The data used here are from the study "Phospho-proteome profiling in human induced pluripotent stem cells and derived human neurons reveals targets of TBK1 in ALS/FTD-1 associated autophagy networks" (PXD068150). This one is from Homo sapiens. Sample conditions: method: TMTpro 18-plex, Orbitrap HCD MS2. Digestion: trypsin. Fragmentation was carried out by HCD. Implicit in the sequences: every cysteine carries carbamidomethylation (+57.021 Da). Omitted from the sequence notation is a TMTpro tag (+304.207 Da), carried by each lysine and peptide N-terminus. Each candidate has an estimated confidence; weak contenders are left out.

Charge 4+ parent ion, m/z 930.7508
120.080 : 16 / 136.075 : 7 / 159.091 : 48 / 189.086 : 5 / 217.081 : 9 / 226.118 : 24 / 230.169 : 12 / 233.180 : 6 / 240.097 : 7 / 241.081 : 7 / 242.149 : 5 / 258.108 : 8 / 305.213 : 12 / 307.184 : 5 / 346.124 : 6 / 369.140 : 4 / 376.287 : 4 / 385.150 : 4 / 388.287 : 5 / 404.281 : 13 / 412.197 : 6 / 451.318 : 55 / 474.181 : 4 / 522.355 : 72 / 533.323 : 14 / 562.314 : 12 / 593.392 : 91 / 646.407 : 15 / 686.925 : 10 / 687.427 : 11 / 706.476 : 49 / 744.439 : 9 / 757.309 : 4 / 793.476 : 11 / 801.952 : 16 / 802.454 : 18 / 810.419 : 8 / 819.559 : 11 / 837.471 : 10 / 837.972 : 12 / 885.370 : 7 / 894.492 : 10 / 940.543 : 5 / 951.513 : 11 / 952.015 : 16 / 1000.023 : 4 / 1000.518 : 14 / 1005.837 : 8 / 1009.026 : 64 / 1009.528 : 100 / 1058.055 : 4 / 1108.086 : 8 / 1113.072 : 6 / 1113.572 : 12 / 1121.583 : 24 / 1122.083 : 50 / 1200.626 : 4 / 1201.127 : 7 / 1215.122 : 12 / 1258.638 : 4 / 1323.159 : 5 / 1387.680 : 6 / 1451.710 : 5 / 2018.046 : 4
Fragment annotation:
  451.318 y1 +K
  522.355 y2 +A
  593.392 y3 +A
  706.476 y4 +I
  819.559 y5 +L
  404.281 b1 +V
  533.323 b2 +E
  646.407 b3 +L
  793.476 b4 +F
  940.543 b5 +F
  686.925 b6^2 +K
  744.439 b7^2 +D
  801.952 b8^2 +D
  837.471 b9^2 +A
  894.492 b10^2 +N
  951.513 b11^2 +N
  1009.026 b12^2 +D
  1121.583 b14^2 +PQ
  1000.023 b12-H2O^2
  1000.518 b12-NH3^2
  1113.072 b14-NH3^2
  376.287 a1
  189.086 SE-CO internal
  217.081 SE internal
  226.118 PQ internal
  240.097 EQ-H2O internal
  242.149 QL internal
  258.108 EQ internal
  346.124 SEE internal
  412.197 PQW internal
  474.181 SEEQ internal
  757.309 PQWSEE internal
  120.080 imm(F)
  159.091 imm(W)
  305.213 whole tag
  687.427 b6^2 M+1
  802.454 b8^2 M+1
  837.972 b9^2 M+1
  952.015 b11^2 M+1
  1009.528 b12^2 M+1
  1113.572 b14-NH3^2 M+1
  1122.083 b14^2 M+1
Proposed sequence: VELFFKDDANNDPQWSEEQLIAAK, very high
Bonds covered: 18 of 23
Source protein: Bifunctional phosphoribosylaminoimidazole carboxylase/phosphoribosylaminoimidazole succinocarboxamide synthetase (PAICS, P22234)
Organism: Homo sapiens
Order taken from the database: P13-Q14, W15-Q19